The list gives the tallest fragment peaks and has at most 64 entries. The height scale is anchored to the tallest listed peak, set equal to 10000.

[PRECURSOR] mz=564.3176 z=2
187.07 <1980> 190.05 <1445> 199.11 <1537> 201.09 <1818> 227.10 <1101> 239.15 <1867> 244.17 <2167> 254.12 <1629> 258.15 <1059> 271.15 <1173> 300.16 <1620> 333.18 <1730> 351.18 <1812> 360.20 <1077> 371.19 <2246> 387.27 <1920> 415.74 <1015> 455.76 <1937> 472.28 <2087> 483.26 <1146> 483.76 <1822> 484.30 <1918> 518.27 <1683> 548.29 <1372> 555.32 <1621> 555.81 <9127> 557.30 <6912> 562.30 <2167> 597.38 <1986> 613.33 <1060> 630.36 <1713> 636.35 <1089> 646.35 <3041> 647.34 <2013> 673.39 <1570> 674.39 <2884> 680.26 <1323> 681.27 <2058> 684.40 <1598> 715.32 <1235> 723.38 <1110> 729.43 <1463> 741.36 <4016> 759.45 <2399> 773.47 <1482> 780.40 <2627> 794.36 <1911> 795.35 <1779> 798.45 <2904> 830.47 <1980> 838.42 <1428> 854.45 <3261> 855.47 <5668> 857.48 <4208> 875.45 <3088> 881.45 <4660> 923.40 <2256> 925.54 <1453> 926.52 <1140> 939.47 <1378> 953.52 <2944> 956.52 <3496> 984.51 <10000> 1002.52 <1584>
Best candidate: NRQVNELVR (confidence 99%)
PTMs: none; Precursor error: -0.1 ppm; Share of listed intensity explained: 24%; Bond coverage: 6 of 8; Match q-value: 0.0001; Organism: Homo sapiens; Stretches of unproven order: N1-R2, N5-E6
Fragment annotation: {"y3": 387.27, "y5": 630.36, "y6": 729.43, "y7": 857.48, "b2": 271.15, "b6": 741.36, "b6^2+": 371.19, "b7": 854.45, "b8": 953.52, "y5-NH3": 613.33, "b2-NH3": 254.12, "prec-H2O^2+": 555.32, "prec-NH3^2+": 555.81}

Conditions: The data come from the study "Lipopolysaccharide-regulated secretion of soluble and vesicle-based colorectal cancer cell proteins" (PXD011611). The sample was taken from Homo sapiens. Recorded for this sample: health: colorectal cancer. The digesting enzyme was trypsin. The peptide ions were fragmented by HCD; the mass spectrometer was Q Exactive.